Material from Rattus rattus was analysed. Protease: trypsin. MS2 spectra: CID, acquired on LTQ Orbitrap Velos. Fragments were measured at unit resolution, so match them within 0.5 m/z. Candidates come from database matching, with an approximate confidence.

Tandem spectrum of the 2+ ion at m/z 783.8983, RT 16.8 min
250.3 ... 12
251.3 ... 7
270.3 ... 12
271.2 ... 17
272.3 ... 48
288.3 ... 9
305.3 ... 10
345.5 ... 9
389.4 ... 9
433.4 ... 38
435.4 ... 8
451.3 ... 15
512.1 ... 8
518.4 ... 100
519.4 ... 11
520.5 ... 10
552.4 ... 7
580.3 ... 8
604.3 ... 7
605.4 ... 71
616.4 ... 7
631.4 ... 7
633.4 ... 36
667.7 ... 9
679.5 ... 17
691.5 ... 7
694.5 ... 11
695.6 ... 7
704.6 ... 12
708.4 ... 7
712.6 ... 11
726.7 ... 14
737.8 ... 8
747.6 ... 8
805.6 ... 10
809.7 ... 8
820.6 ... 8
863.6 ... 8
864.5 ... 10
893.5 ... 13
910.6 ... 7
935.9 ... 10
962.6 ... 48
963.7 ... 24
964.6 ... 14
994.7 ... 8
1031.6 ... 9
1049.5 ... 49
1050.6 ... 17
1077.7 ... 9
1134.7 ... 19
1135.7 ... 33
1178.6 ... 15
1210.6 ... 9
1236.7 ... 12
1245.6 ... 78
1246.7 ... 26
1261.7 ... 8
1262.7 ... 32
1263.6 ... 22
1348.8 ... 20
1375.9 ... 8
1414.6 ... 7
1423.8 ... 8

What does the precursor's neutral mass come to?
Take the m/z, subtract 1.00728, multiply what remains by 2, and you get 1565.782 Da.

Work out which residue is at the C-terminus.
Arginine (R)

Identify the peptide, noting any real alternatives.
[iTRAQ8plex]-QGDVTEDETIR
Match confidence: near certain, 99%

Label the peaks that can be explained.
270.3 y(2)-H2O, 271.2 y(2)-NH3, 288.3 y(2), 389.4 y(3), 433.4 b(1), 518.4 y(4), 519.4 y(4) M+1, 605.4 b(3), 616.4 y(5)-NH3, 633.4 y(5), 704.6 b(4), 805.6 b(5), 863.6 y(7), 962.6 y(8), 963.7 y(8) M+1, 1031.6 b(7)-H2O, 1049.5 b(7), 1050.6 b(7) M+1, 1077.7 y(9), 1134.7 y(10), 1178.6 b(8), 1261.7 b(9)-H2O, 1262.7 b(9)-NH3, 1263.6 b(9)-NH3 M+1

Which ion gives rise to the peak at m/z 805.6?
Ion b(5) is the peak at m/z 805.6: the first 5 residues (QGDVT), charge 1+.